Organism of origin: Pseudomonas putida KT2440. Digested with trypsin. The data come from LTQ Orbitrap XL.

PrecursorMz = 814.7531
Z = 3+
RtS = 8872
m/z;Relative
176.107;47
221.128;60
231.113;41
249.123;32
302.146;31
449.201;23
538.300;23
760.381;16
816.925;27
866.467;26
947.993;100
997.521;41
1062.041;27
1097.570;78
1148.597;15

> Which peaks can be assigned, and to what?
{"221.128": "y3++", "538.300": "y4", "760.381": "y13++", "816.925": "y14++", "866.467": "y15++", "947.993": "y16++", "997.521": "y17++", "1062.041": "y18++", "1097.570": "y19++", "249.123": "b2", "449.201": "b4", "231.113": "b2-H2O", "302.146": "b3-H2O"}

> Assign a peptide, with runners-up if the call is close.
FTAEVYVLSKEEGGRHTPFFK - 90%

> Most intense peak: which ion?
The ion y16++ gives the peak at m/z 947.993; it corresponds to the last 16 residues (YVLSKEEGGRHTPFFK), charge 2+.

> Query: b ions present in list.
b2 and b4.

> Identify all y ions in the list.
y3, y4, y13, y14, y15, y16, y17, y18 and y19.